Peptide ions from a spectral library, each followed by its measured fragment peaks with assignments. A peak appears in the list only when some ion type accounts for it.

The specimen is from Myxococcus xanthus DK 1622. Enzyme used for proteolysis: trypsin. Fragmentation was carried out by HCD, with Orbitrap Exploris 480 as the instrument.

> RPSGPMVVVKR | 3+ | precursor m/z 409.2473
251.180|19 "y4^2"
303.215|22 "y2"
341.194|18 "b3"
398.216|87 "b4"
402.283|62 "y3"
501.351|100 "y4"
600.422|36 "y5"
626.311|87 "b6"
Assignment confidence: 90%

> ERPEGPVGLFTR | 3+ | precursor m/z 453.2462
269.125|5 "b2-NH3"
276.166|9 "y2"
286.148|5 "b2"
324.659|4 "b6-H2O^2"
333.664|27 "b6^2"
406.210|4 "y3-NH3"
423.235|46 "y3"
440.225|4 "int(RPEG)"
512.242|7 "b4"
536.319|14 "y4"
551.256|16 "b5-H2O"
569.268|92 "b5"
593.341|100 "y5"
692.408|21 "y6"
737.392|6 "a7"
765.391|6 "b7"
822.410|21 "b8"
Assignment confidence: 99%